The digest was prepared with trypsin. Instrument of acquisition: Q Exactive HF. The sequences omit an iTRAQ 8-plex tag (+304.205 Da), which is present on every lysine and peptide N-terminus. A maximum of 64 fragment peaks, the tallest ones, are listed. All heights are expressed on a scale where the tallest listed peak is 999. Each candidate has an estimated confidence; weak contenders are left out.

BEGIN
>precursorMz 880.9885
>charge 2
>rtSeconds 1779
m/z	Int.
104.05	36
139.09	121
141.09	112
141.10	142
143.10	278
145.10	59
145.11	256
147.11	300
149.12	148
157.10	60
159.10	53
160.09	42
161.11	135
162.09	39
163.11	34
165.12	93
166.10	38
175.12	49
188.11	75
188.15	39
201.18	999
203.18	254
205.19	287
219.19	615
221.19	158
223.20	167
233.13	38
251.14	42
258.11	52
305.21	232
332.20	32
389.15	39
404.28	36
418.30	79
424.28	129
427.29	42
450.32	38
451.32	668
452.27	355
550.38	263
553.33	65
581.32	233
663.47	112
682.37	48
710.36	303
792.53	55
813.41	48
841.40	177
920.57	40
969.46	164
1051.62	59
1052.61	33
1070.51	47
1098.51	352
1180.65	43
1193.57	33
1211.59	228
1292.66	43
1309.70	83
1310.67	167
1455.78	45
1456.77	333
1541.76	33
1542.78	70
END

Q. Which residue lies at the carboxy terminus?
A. Lysine, written K.

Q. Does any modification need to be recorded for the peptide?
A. No, nothing to report.

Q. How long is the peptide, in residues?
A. Residues: 9.

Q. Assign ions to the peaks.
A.
y1	451.32
y2	550.38
y3	663.47
y5	920.57
y6	1051.62
y7	1180.65
y8	1309.70
b2	581.32
b3	710.36
b4	841.40
b5	969.46
b6	1098.51
b7	1211.59
b8	1310.67
b7-H2O	1193.57
a1	424.28
a2	553.33
a3	682.37
a4	813.41
a6	1070.51
EMQ internal	389.15
immonium M	104.05
cleaved tag	305.21

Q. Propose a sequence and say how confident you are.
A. FEEMQEIVK (99%)

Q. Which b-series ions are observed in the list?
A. b2, b3, b4, b5, b6, b7 and b8.

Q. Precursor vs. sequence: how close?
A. Calculated m/z 880.9893 implies an error of -0.9 ppm.